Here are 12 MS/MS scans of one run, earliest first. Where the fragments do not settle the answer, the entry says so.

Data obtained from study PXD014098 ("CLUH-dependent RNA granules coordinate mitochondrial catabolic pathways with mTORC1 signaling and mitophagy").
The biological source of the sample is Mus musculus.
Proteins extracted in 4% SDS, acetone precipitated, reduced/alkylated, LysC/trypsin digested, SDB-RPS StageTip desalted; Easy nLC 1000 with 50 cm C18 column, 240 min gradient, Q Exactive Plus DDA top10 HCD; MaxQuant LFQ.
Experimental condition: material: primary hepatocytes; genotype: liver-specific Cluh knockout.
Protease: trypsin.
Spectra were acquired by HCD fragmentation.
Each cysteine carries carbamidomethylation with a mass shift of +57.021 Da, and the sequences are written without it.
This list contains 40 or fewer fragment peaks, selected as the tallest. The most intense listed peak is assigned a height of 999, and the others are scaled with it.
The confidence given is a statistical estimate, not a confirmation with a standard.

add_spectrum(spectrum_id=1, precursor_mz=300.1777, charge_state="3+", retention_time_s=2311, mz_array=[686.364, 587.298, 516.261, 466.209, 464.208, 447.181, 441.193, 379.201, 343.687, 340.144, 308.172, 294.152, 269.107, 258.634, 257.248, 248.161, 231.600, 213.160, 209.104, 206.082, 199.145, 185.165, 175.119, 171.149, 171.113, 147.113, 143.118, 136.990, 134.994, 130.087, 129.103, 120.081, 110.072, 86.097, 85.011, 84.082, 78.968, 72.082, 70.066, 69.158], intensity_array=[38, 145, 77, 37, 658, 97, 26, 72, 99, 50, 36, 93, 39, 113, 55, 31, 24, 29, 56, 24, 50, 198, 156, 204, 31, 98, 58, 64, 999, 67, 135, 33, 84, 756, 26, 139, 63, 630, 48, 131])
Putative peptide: LVVAHMTK 99%
Theoretical neutral mass: 897.5106 Da
Matched intensity: 58%
Protein match: Choline/ethanolaminephosphotransferase 1 (Cept1, Q8BGS7)
Identified fragments:
72.082 → imm V
84.082 → imm K-NH3
86.097 → imm L/I
110.072 → imm H
129.103 → y1-H2O
130.087 → y1-NH3
143.118 → int VA-CO
147.113 → y1
171.113 → int VA
171.149 → int VV-CO
185.165 → a2
199.145 → int VV
209.104 → int AH
213.160 → b2
248.161 → y2
258.634 → y4++
269.107 → int HM
294.152 → y5++
308.172 → int VAH
340.144 → int AHM
343.687 → y6++
379.201 → y3
441.193 → int AHMT
516.261 → y4
587.298 → y5
686.364 → y6

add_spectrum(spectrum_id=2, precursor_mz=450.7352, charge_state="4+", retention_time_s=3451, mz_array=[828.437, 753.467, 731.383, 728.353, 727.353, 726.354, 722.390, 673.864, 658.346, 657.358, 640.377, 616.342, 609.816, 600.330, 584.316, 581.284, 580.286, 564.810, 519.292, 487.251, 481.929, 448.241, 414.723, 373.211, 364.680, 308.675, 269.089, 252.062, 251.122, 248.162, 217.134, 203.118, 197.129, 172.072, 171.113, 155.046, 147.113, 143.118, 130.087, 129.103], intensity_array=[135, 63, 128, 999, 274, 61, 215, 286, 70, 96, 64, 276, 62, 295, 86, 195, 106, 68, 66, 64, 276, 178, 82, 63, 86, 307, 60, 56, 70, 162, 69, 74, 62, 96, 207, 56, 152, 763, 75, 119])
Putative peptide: NGNAPFAQRIDPSREK 99%
Theoretical neutral mass: 1798.9074 Da
Matched intensity: 35%
Protein match: Cytochrome c oxidase assembly factor 3 homolog, mitochondrial (Coa3, Q9D2R6)
Identified fragments:
129.103 → y1-H2O
130.087 → y1-NH3
147.113 → y1
155.046 → b2-NH3
172.072 → b2
269.089 → b3-NH3
308.675 → y5++
481.929 → y12+++
519.292 → y4
564.810 → y9++
600.330 → y10++
616.342 → y5
673.864 → y11++
722.390 → y12++

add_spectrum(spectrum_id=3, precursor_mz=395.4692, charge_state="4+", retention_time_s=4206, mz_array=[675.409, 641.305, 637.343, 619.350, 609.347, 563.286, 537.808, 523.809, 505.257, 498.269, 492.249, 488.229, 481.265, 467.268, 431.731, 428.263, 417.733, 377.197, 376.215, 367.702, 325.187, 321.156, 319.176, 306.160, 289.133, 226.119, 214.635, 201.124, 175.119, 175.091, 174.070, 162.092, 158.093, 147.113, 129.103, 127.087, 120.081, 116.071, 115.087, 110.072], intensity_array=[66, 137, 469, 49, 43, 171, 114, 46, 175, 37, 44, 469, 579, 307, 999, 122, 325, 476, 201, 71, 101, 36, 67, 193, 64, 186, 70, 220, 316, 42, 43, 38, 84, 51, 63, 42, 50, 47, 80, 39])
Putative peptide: TERLHPQVLQAMR 99%
Theoretical neutral mass: 1577.8460 Da
Matched intensity: 66%
Protein match: NADH dehydrogenase [ubiquinone] 1 alpha subcomplex assembly factor 3 (Ndufaf3, Q9JKL4)
Identified fragments:
110.072 → imm H
158.093 → y1-NH3
175.119 → y1
226.119 → int PQ
289.133 → y2-NH3
306.160 → y2
319.176 → b5++
325.187 → int PQV
367.702 → b6++
377.197 → y3
431.731 → b7++
481.265 → b8++
488.229 → y4-NH3
505.257 → y4
537.808 → b9++
609.347 → a5
637.343 → b5

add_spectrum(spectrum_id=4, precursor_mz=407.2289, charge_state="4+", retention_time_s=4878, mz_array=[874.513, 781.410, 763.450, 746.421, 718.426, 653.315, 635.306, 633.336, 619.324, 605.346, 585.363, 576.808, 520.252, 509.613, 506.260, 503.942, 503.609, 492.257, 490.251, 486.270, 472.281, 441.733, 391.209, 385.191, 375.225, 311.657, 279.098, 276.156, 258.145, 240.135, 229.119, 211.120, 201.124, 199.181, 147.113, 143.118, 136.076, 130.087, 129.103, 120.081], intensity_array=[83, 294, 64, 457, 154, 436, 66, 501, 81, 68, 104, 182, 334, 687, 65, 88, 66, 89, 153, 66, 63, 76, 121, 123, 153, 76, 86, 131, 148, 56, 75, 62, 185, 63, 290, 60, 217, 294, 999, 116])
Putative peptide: VARYELIKYDVEK 99%
Theoretical neutral mass: 1624.8825 Da
Matched intensity: 66%
Protein match: Long-chain fatty acid transport protein 2 (Slc27a2, O35488)
Identified fragments:
129.103 → y1-H2O
130.087 → y1-NH3
136.076 → imm Y
143.118 → a2
147.113 → y1
201.124 → int VE-CO
229.119 → int VE
258.145 → y2-H2O
276.156 → y2
279.098 → int YD
375.225 → y3
391.209 → y6++
490.251 → y4
506.260 → int KYDV
509.613 → y12+++
520.252 → int ARYE
619.324 → b5
635.306 → y5-H2O
653.315 → y5
781.410 → y6

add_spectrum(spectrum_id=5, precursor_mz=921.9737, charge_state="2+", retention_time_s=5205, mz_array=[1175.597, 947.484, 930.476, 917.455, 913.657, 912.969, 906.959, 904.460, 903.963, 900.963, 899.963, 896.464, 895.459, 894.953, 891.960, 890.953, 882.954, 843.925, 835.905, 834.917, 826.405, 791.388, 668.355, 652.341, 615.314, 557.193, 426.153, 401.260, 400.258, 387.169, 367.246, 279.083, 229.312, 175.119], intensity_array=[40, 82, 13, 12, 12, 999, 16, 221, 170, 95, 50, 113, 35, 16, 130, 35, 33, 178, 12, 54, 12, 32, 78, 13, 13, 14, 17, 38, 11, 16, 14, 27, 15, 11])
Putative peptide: IPRWDLDRFHGTSSR 90%
Theoretical neutral mass: 1841.9285 Da
Matched intensity: 55%
Protein match: Carbamoyl-phosphate synthase [ammonia], mitochondrial (Cps1, Q8C196)
Identified fragments:
175.119 → y1
367.246 → b3
668.355 → b5
791.388 → y7
826.405 → b14-NH3++
834.917 → b14++
896.464 → b7
912.969 → parent-H2O++
947.484 → y8
1175.597 → y10

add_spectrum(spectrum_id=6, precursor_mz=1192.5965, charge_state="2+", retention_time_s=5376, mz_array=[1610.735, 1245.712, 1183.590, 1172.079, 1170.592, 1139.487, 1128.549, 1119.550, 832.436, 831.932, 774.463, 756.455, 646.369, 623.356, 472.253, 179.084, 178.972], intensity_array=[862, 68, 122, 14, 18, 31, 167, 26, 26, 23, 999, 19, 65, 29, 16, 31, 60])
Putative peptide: FSTVTGESGSADTVRDPRGFAVK 60%
Identified fragments:
472.253 → int DTVR
623.356 → y11++
774.463 → y7
831.932 → y16++
832.436 → y16++ iso1
1119.550 → b22++
1139.487 → b12
1183.590 → parent-H2O++
1245.712 → y11
1610.735 → b16

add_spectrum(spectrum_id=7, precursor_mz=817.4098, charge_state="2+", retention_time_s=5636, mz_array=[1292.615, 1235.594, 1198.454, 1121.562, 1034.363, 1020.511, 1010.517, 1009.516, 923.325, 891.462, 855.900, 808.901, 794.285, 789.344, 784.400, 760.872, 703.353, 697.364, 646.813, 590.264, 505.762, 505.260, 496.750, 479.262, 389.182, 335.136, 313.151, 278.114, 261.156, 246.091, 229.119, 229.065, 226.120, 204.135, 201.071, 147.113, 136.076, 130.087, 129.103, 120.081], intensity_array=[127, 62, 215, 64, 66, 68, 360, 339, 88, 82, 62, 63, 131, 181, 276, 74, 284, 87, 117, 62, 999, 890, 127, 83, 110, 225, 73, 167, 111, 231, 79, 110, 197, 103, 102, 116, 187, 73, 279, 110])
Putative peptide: LDIGNTEMKLEENK 99%
Theoretical neutral mass: 1632.8029 Da
Matched intensity: 22%
Protein match: B-cell receptor-associated protein 31 (Bcap31, Q61335)
Identified fragments:
129.103 → y1-H2O
130.087 → y1-NH3
147.113 → y1
229.119 → b2
261.156 → y2
646.813 → y11++
703.353 → y12++
760.872 → y13++
808.901 → parent-NH3++
891.462 → y7
1020.511 → y8
1121.562 → y9
1235.594 → y10
1292.615 → y11

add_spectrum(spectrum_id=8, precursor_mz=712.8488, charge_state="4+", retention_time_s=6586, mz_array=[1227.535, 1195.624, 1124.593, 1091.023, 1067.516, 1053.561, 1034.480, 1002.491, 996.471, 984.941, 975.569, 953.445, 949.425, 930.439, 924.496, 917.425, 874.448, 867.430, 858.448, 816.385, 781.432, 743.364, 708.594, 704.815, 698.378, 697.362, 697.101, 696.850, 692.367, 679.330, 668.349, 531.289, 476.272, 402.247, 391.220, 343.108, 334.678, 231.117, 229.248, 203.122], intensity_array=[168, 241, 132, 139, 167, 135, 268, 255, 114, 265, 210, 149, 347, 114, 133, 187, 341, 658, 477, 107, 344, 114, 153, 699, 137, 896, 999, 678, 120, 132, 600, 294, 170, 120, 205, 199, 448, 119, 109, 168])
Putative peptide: SRMPTLEDRTSM[Oxidation]PYTDAVIHEVQR 85%
Theoretical neutral mass: 2847.3644 Da
Matched intensity: 46%
Protein match: Cytochrome P450 2F2 (Cyp2f2, P33267)
Identified fragments:
334.678 → y5++
391.220 → y6++
402.247 → y3
476.272 → y8++
531.289 → y4
668.349 → y5
696.850 → parent-CH4SO++++
697.101 → parent-CH4SO++++ iso1
708.594 → parent-NH3++++
781.432 → y6
816.385 → b21+++
930.439 → b8
949.425 → b16++
984.941 → b17++
1034.480 → b18++
1091.023 → b19++

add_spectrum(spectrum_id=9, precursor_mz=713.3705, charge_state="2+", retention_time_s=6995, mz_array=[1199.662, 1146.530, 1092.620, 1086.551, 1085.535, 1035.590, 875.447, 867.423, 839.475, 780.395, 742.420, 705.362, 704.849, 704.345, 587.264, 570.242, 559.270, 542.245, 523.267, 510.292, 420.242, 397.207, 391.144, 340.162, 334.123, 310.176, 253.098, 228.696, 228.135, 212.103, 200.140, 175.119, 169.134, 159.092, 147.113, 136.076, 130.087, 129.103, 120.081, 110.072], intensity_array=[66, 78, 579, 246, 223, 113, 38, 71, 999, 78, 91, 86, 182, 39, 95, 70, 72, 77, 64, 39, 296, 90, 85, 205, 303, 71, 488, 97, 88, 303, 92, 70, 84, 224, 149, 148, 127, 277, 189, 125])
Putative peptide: WM[Oxidation]GPVPPTANARL 90%
Theoretical neutral mass: 1424.7235 Da
Matched intensity: 46%
Protein match: Glutathione S-transferase kappa 1 (Gstk1, Q9DCM2)
Identified fragments:
159.092 → imm W
334.123 → b2
391.144 → b3
420.242 → y8++
523.267 → b5-CH4SO
559.270 → a5
587.264 → b5
704.849 → parent-NH3++
742.420 → y7
839.475 → y8
1035.590 → y10
1092.620 → y11

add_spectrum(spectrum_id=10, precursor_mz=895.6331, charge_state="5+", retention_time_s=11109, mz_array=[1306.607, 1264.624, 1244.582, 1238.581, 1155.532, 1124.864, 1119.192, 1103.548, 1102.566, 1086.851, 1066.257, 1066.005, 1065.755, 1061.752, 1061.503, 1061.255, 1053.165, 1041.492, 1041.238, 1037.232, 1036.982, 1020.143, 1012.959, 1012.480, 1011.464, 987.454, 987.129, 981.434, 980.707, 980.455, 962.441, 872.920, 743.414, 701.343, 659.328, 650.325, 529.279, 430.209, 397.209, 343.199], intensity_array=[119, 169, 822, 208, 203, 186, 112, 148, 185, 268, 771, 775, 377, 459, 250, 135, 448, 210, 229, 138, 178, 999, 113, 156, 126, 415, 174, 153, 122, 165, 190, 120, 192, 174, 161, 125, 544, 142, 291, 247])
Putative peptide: TLVDKWPDFNTVVIRPQEEDMTDDLDHYNNTYLVYSK 90%
Theoretical neutral mass: 4473.1111 Da
Matched intensity: 49%
Protein match: Glycine N-acyltransferase-like protein Keg1 (Keg1, Q9DCY0)
Identified fragments:
343.199 → int VDK
397.209 → y3
430.209 → int DKW
529.279 → int VDKW
650.325 → b11-H2O++
659.328 → b11++
701.343 → y11++
743.414 → b6
872.920 → y14++
987.129 → y24+++
1020.143 → y25+++
1053.165 → y26+++
1086.851 → y27+++
1102.566 → b9
1124.864 → y28+++
1244.582 → y31+++
1264.624 → y10
1306.607 → y32+++

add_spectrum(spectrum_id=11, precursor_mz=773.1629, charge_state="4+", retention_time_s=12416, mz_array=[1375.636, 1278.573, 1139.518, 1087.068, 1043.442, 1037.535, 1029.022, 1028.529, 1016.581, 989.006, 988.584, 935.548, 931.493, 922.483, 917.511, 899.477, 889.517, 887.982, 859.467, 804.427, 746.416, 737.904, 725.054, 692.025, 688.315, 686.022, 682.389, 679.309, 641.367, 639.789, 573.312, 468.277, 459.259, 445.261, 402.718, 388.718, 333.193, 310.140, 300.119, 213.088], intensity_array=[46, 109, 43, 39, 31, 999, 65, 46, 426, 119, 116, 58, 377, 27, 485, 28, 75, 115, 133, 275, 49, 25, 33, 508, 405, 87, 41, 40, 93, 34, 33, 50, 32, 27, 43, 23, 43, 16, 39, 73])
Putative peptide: ERIIEYLVPDSGPEQSLLDTSLRGFVR 90%
Theoretical neutral mass: 3088.6193 Da
Matched intensity: 82%
Protein match: Formimidoyltransferase-cyclodeaminase (Ftcd, Q91XD4)
Identified fragments:
213.088 → int PD
300.119 → int PDS
402.718 → b6++
459.259 → b7++
468.277 → y8++
573.312 → y15+++
641.367 → b5
682.389 → y12++
692.025 → y19+++
725.054 → y20+++
737.904 → y13-NH3++
746.416 → y13++
804.427 → b6
859.467 → y15++
887.982 → y16++
889.517 → a7
917.511 → b7
922.483 → y17-H2O++
931.493 → y17++
935.548 → y8
988.584 → a8
989.006 → y18++
1016.581 → b8
1028.529 → y19-H2O++
1029.022 → y19-NH3++
1037.535 → y19++
1087.068 → y20++

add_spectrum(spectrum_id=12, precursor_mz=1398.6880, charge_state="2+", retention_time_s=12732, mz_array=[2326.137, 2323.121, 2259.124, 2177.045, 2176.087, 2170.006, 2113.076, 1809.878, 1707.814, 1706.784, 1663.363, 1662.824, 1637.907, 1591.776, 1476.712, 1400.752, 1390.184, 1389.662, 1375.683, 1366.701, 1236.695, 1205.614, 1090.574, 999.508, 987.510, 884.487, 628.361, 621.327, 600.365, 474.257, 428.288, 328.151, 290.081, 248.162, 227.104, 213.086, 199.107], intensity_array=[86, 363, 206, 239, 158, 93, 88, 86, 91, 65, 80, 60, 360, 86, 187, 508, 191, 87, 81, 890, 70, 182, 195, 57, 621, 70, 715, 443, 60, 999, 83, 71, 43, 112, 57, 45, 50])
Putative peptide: MRNIIPFDQM[Oxidation]TIDDLNEIFPETK 90%
Theoretical neutral mass: 2795.3510 Da
Matched intensity: 61%
Protein match: ATP synthase peripheral stalk subunit d, mitochondrial (Atp5pd, Q9DCX2)
Identified fragments:
199.107 → int PE-CO
227.104 → int PE
248.162 → y2
328.151 → int PET
474.257 → y4
600.365 → a5
621.327 → y5
628.361 → b5
987.510 → b8
1090.574 → y9
1205.614 → y10
1389.662 → parent-H2O++
1390.184 → parent-NH3++
1476.712 → b12
1591.776 → b13
1706.784 → b14
1809.878 → y15
2259.124 → b19-CH4SO
2323.121 → b19